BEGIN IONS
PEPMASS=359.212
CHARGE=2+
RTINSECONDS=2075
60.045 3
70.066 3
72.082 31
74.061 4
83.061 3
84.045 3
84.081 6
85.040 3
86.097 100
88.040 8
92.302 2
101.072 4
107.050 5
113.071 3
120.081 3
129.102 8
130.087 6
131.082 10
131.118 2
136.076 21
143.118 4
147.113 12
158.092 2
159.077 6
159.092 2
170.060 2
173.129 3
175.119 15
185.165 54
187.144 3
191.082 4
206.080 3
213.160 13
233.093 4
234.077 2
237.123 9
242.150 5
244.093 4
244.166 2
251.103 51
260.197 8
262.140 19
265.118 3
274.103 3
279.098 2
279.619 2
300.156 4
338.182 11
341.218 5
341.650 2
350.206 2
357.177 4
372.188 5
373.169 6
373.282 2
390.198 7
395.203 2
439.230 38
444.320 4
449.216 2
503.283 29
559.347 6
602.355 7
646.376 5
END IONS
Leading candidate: ASDALLK
Assignment confidence: near certain, 99%
Alternatives: none
Mods: none
Formula: C31H56N8O11
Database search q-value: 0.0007
Protein: B-cell receptor-associated protein 29 (Bcap29, Q61334)
Residues: 193-199
Observed mass: 716.409 Da
Annotation: y1 (147.113) | y2 (260.197) | y3 (373.282) | y4 (444.320) | y5 (559.347) | y6 (646.376) | b2 (159.077) | b3 (274.103) | y1-H2O (129.102) | y1-NH3 (130.087) | a2 (131.082) | precursor-H2O^2 (350.206) | int. DAL (300.156) | immonium S (60.045) | immonium K-NH3 (84.081) | immonium L/I (86.097) | immonium D (88.040)

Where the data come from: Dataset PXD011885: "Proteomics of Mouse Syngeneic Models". The sample was taken from Mus musculus. Ten commonly used mouse syngeneic tumor models were characterised by proteomics, alongside genomics and transcriptomics, to compare them with human tumors for immuno-oncology model selection. Cells grown in vitro and tumors grown in immunocompetent strain-matched mice were split into membrane-enriched and soluble fractions. These runs are membrane fractions, one per model. Experimental condition: strain: MC38; tumor type: colorectal cancer; extract: membrane-enriched fraction. Proteolysis: trypsin. Acquired on Q Exactive with HCD.